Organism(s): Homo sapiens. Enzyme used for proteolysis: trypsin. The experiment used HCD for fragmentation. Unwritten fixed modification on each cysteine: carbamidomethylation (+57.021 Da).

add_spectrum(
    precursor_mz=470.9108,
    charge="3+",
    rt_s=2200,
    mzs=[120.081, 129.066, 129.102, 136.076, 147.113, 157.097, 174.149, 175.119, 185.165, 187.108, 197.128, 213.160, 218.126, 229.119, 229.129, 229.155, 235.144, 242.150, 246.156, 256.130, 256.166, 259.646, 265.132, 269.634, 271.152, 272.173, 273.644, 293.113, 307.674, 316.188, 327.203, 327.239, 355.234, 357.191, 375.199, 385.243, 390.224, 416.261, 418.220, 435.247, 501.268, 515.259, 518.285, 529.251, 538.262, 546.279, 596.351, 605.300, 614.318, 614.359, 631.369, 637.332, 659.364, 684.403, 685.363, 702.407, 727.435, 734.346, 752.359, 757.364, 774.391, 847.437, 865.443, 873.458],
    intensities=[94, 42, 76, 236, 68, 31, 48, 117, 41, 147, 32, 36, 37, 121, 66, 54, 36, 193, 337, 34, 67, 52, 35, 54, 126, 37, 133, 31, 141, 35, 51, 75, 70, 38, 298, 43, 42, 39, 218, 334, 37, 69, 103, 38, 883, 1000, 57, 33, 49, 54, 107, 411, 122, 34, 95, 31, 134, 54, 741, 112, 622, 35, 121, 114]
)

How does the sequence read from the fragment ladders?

The precursor has m/z 470.9108 and charge 3+, which gives a neutral mass of 1409.711 Da.

y series read C-terminus first; origin at water plus a proton (19.018):
y1 175.119: +156.101 = R
y2 246.156: +71.037 = A
y3 375.199: +129.043 = E
y4 538.262: +163.063 = Y
y5 637.332: +99.070 = V
y6 752.359: +115.027 = D
y7 865.443: +113.084 = L/I
Gap from the last y ion to MH+: 545.27 = an unread stretch

Take a proton (1.007) as the start and read the b series from the N-terminus:
b2 271.152: +270.145 = maybe N + R; order not shown
b3 418.220: +147.068 = F
b4 546.279: +128.059 = Q
b5 659.364: +113.085 = L/I
b6 774.391: +115.027 = D
b7 873.458: +99.067 = V

From these steps alone: <270.145>FQLDVYEAR. L is written for L/I.

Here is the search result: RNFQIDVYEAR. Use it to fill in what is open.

- RN: calculated 270.144, observed 270.145
Calculated mass 1409.705 Da; observed 1409.711 Da.

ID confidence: near certain
Matched peaks:
mz,ion
175.119,y1
246.156,y2
375.199,y3
538.262,y4
269.634,y4(2+)
637.332,y5
752.359,y6
865.443,y7
271.152,b2
418.220,b3
546.279,b4
273.644,b4(2+)
659.364,b5
774.391,b6
873.458,b7
229.129,y2-NH3
357.191,y3-H2O
734.346,y6-H2O
847.437,y7-H2O
529.251,b4-NH3
265.132,b4-NH3(2+)
757.364,b6-NH3
390.224,a3
518.285,a4
631.369,a5
229.119,int(ID)
242.150,int(QI)
293.113,int(YE)
120.081,imm F
136.076,imm Y